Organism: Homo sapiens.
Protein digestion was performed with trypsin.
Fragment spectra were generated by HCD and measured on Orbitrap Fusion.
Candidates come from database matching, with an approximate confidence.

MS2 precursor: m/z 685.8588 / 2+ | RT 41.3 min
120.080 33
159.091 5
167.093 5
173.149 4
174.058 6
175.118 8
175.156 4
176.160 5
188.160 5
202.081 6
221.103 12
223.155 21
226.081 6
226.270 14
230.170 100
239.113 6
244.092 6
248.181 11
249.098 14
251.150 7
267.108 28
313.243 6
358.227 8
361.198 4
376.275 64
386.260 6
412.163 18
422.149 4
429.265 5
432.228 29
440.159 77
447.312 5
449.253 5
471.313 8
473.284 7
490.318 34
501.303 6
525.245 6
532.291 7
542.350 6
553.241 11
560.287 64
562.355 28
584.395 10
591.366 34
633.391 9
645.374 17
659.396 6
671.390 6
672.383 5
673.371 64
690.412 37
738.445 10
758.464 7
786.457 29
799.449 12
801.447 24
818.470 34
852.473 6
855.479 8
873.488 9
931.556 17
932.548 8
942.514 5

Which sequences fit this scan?
[+42.0106]-MEHIQGAWK[+229.1629], near certain, 99%

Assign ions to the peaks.
- imm. W, 159.09
- b1, 174.06
- tag ion, 230.17
- y1, 376.28
- a3, 412.16
- b3-H2O, 422.15
- b3, 440.16
- a4, 525.25
- b4, 553.24
- y2, 562.36
- y3, 633.39
- y4, 690.41
- y5-NH3, 801.45
- y5, 818.47
- y6, 931.56

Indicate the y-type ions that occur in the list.
y1, y2, y3, y4, y5 and y6.

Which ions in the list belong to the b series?
b1, b3 and b4.

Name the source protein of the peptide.
RAF proto-oncogene serine/threonine-protein kinase (RAF1, P04049), residues 1 to 9.